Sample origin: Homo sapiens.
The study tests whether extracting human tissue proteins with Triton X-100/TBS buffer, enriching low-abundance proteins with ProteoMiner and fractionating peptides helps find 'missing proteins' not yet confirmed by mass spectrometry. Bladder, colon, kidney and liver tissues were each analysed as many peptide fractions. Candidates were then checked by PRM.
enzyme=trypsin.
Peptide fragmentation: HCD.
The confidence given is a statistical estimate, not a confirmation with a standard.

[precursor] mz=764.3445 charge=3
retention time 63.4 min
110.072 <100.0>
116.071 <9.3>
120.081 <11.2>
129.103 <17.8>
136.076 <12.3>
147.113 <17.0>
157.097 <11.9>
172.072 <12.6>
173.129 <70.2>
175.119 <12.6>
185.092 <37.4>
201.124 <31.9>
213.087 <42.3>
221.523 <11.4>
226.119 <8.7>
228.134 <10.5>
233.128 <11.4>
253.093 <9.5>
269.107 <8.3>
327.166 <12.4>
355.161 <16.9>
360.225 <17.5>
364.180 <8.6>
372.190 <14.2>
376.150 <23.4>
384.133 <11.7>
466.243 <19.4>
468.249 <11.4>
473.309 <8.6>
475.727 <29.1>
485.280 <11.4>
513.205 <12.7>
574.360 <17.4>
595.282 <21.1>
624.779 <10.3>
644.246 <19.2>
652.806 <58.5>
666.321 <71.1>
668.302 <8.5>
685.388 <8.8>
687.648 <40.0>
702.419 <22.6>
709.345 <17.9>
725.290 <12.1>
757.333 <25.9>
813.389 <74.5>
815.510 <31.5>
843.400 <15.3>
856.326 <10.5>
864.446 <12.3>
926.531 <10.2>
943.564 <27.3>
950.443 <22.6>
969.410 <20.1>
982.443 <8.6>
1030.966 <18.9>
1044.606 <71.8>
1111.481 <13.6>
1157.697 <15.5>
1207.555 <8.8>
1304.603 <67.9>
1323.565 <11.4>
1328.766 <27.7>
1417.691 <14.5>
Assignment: [+42.0106]-TSPYDHMLPGAEHFAEYAGR
Assignment confidence: secure
Runners-up: -
PTMs: acetylation on the N-terminus; Elemental formula: C102H143N27O32S; Explained intensity: 62%; From protein: 3-mercaptopyruvate sulfurtransferase (MPST, P25325); Location: 69-88; Residues the ladder does not order: T1-S2, Y4-D5, H6-M7, G10-E12, Y17-G19
Assignments: 175.119 y1, 466.243 y4, 595.282 y5, 666.321 y6, 813.389 y7, 950.443 y8, 475.727 y8(2+), 1207.555 y11, 1304.603 y12, 652.806 y12(2+), 1417.691 y13, 709.345 y13(2+), 843.400 y15(2+), 982.443 y17(2+), 1030.966 y18(2+), 687.648 y18(3+), 213.087 b2-H2O, 725.290 b6-H2O, 856.326 b7-H2O, 969.410 b8-H2O, 1323.565 b12-H2O, 116.071 a1, 157.097 int(SP-CO), 185.092 int(SP), 226.119 int(PGA), 253.093 int(DH), 269.107 int(HM), 355.161 int(PGAE), 376.150 int(PYD), 384.133 int(DHM), 644.246 int(PYDHM), 757.333 int(PYDHML), 110.072 imm H, 120.081 imm F, 136.076 imm Y